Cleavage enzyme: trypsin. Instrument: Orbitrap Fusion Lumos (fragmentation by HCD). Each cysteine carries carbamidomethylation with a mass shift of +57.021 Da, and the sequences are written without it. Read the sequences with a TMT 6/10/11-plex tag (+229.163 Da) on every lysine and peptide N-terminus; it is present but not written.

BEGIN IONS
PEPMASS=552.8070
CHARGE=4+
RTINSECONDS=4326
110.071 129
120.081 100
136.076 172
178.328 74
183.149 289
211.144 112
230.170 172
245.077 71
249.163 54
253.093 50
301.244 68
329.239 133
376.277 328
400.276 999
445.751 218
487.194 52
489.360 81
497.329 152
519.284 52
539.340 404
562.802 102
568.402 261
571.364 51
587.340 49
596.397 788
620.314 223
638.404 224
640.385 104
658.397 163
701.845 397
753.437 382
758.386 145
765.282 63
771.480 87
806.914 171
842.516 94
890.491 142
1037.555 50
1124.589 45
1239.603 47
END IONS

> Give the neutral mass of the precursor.
2207.199 Da, which is the difference m/z − 1.00728 multiplied by 4.

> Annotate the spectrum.
y(1) at 376.277; y(2) at 539.340; y(3) at 638.404; y(4) at 753.437; y(5) at 890.491; y(5)^2 at 445.751; y(6) at 1037.555; y(6)^2 at 519.284; y(7) at 1124.589; y(7)^2 at 562.802; y(8)^2 at 620.314; y(9)^2 at 701.845; y(10)^2 at 758.386; y(11)^2 at 806.914; b(1) at 329.239; b(2) at 400.276; b(3) at 497.329; b(4) at 596.397; a(1) at 301.244; a(4) at 568.402; PL-CO internal at 183.149; PL internal at 211.144; HD internal at 253.093; N[+0.9840]SFH internal at 487.194; immonium H at 110.071; immonium F at 120.081; immonium Y at 136.076; tag ion at 230.170

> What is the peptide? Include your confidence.
VAPVPLYN[+0.9840]SFHDVYK
Match confidence: near certain, 99%

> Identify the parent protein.
Kynureninase (KYNU, Q16719), residues 435 to 449.

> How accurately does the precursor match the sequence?
Calculated m/z 552.8081 implies an error of -2.0 ppm.

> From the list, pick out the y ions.
y1, y2, y3, y4, y5, y6, y7, y8, y9, y10 and y11.

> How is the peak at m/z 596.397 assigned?
m/z 596.397 corresponds to b(4), i.e. the first 4 residues (VAPV), charge 1+.